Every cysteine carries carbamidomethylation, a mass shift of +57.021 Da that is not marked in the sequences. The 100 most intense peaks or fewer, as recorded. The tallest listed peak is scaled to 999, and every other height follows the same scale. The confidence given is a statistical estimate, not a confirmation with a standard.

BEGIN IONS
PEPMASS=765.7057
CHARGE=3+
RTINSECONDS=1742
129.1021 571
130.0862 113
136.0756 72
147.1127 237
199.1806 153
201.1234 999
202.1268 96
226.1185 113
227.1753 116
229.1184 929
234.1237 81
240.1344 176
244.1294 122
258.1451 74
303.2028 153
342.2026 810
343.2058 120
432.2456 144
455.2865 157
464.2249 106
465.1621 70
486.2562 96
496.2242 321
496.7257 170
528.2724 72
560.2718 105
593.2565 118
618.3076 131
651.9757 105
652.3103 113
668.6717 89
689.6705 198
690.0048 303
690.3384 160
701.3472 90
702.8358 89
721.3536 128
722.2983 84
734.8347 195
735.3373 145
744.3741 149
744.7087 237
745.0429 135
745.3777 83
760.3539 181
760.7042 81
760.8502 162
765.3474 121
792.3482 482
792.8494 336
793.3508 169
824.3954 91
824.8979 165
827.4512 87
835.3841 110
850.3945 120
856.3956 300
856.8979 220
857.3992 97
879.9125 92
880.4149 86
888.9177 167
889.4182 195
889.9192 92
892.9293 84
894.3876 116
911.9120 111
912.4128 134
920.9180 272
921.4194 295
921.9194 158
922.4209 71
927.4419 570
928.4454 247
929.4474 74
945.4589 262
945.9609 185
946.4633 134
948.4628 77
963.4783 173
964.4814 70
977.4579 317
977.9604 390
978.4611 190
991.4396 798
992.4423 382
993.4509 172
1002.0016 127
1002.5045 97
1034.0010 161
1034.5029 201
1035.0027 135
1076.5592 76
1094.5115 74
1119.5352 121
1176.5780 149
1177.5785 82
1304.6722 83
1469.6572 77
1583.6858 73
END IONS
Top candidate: DIIIEKN(+0.98)AYDKPEM(+15.99)GEEGVK
ID confidence: very high
Could also be: none
Cleavages seen: 13 of 19
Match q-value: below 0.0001
Neutral mass: 2294.095 Da
Peak labels: y1 (147.1127), y3 (303.2028), y4 (432.2456), y6 (618.3076), y8 (894.3876), y9 (991.4396), y9^2+ (496.2242), y10 (1119.5352), y10^2+ (560.2718), y13^2+ (734.8347), y14 (1583.6858), y14^2+ (792.3482), y15^2+ (856.3956), y16^2+ (920.9180), y17^2+ (977.4579), y17^3+ (651.9757), y18^2+ (1034.0010), y18^3+ (689.6705), b2 (229.1184), b3 (342.2026), b4 (455.2865), b7 (827.4512), b10 (1176.5780), b11 (1304.6722), y1-H2O (129.1021), y1-NH3 (130.0862), y7-CH4SO (701.3472), y9-CH4SO (927.4419), y9-CH4SO^2+ (464.2249), y10-CH4SO^2+ (528.2724), y13-CH4SO^2+ (702.8358), y14-CH4SO^2+ (760.3539), y15-CH4SO^2+ (824.3954), y16-CH4SO^2+ (888.9177), y16-H2O^2+ (911.9120), y17-CH4SO^2+ (945.4589), y18-CH4SO^2+ (1002.0016), a2 (201.1234), precursor-CH4SO^3+ (744.3741), internal II-CO (199.1806), internal II (227.1753), internal EK-H2O (240.1344), internal KN(+0.98) (244.1294), internal EK (258.1451), internal N(+0.98)AYD (465.1621), internal IEKN(+0.98) (486.2562), imm Y (136.0756), a2 13C (202.1268), b3 13C (343.2058), y9^2+ 13C (496.7257), y17^3+ 13C (652.3103), y18^3+ 13C (690.0048), y18^3+ 13C2 (690.3384), y13^2+ 13C (735.3373), precursor-CH4SO^3+ 13C (744.7087), precursor-CH4SO^3+ 13C2 (745.0429), precursor-CH4SO^3+ 13C3 (745.3777), y14-CH4SO^2+ 13C (760.8502), y14^2+ 13C (792.8494), y14^2+ 13C2 (793.3508), y15-CH4SO^2+ 13C (824.8979), y15^2+ 13C (856.8979), y15^2+ 13C2 (857.3992), y16-CH4SO^2+ 13C (889.4182), y16-CH4SO^2+ 13C2 (889.9192), y16-H2O^2+ 13C (912.4128), y16^2+ 13C (921.4194), y16^2+ 13C2 (921.9194), y16^2+ 13C3 (922.4209), y9-CH4SO 13C (928.4454), y9-CH4SO 13C2 (929.4474), y17-CH4SO^2+ 13C (945.9609), y17-CH4SO^2+ 13C2 (946.4633), y17^2+ 13C (977.9604), y17^2+ 13C2 (978.4611), y9 13C (992.4423), y9 13C2 (993.4509), y18-CH4SO^2+ 13C (1002.5045), y18^2+ 13C (1034.5029), y18^2+ 13C2 (1035.0027), b10 13C (1177.5785)

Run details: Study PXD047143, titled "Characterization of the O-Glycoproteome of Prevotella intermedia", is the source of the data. The sample comes from Prevotella intermedia ATCC 25611 = DSM 20706. Sample conditions: strain: ATCC 25611. Enzyme used for proteolysis: trypsin. MS used: Orbitrap Fusion Lumos.